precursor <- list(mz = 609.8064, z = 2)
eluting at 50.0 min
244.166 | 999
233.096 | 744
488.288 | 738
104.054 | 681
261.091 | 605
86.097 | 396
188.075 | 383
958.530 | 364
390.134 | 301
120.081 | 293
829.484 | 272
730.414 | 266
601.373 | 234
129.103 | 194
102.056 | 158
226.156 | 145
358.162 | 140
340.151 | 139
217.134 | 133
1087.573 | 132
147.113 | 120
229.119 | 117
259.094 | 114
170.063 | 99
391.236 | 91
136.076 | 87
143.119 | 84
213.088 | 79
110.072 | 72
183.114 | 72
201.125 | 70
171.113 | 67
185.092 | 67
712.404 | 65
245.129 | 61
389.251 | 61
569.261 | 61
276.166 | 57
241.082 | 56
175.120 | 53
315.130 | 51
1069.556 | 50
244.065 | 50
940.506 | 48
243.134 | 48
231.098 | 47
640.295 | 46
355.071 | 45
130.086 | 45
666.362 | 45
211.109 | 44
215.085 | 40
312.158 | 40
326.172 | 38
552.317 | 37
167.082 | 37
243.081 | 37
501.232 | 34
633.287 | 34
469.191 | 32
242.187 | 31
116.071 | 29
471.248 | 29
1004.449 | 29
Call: MEEVELPFPK
Conf.: near certain, 99%
Runners-up: none close
Mods: none
Backbone bonds with an ion: 9 of 9
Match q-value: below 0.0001
Peak assignments: {"y2+": 244.166, "a2+": 233.096, "y4+": 488.288, "immonium M": 104.054, "b2+": 261.091, "immonium L/I": 86.097, "y8+": 958.530, "b3+": 390.134, "immonium F": 120.081, "y7+": 829.484, "y6+": 730.414, "y5+": 601.373, "y1-H2O+": 129.103, "immonium E": 102.056, "y2-H2O+": 226.156, "internal EEV": 358.162, "internal EEV-H2O": 340.151, "internal PF-CO": 217.134, "y9+": 1087.573, "y1+": 147.113, "internal EV": 229.119, "internal EE": 259.094, "y3+": 391.236, "internal EV-CO": 201.125, "y6-H2O+": 712.404, "internal PF": 245.129, "internal EE-H2O": 241.082, "y9-H2O+": 1069.556, "internal EL": 243.134, "internal EE-CO": 231.098, "y1-NH3+": 130.086, "internal EV-H2O": 211.109, "b2-H2O+": 243.081, "internal EVEL": 471.248}

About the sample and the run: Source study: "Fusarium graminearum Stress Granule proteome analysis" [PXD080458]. Derived from Fusarium graminearum. Sample conditions: extract: stress granule-enriched fraction. Enzyme used for proteolysis: trypsin. Spectrometer: Q Exactive.